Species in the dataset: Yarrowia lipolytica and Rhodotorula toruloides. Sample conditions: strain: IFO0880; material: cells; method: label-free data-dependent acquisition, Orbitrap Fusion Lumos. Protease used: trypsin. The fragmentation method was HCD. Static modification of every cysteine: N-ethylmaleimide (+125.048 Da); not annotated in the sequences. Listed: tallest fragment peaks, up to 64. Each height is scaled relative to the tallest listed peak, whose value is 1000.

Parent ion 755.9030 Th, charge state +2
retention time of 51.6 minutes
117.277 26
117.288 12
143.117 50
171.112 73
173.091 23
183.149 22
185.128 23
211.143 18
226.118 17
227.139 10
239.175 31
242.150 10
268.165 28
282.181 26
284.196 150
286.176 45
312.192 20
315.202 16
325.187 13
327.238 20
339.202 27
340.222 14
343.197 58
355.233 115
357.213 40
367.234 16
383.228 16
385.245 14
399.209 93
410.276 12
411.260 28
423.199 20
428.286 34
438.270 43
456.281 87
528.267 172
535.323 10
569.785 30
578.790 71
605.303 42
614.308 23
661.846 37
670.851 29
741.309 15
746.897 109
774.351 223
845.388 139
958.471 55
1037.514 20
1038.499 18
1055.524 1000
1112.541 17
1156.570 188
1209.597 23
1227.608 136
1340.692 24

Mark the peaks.
399.21	y3 +HSR
774.35	y6 +PYD
845.39	y7 +A
423.20	y7 2+
958.47	y8 +I
1055.52	y9 +P
528.27	y9 2+
1156.57	y10 +T
578.79	y10 2+
1227.61	y11 +A
614.31	y11 2+
1340.69	y12 +I
670.85	y12 2+
171.11	b2 +AV
284.20	b3 +I
355.23	b4 +A
456.28	b5 +T
1037.51	y9-H2O
1038.50	y9-NH3
569.79	y10-H2O 2+
1209.60	y11-H2O
605.30	y11-H2O 2+
661.85	y12-H2O 2+
438.27	b5-H2O
535.32	b6-H2O
143.12	a2
327.24	a4
428.29	a5
746.90	precursor-H2O 2+
173.09	internal AT
183.15	internal PI-CO
185.13	internal IA
211.14	internal PI
268.17	internal IAT-H2O
282.18	internal PIA
286.18	internal IAT
312.19	internal TPI
383.23	internal IATP
385.25	internal VIAT

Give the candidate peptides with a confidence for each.
1. AVIATPIAPYDHSR | confident, 99%

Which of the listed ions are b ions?
b2, b3, b4 and b5.

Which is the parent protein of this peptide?
Sulfate adenylyltransferase (MET3, A0A061AY81, Rhodotorula toruloides), residues 472 to 485 (not unique: other genes encoding it, 1).

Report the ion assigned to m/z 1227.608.
m/z 1227.608 is identified as y11, representing the last 11 residues (ATPIAPYDHSR), charge 1+.

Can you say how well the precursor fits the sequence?
Expected m/z 755.9043; deviation -1.7 ppm.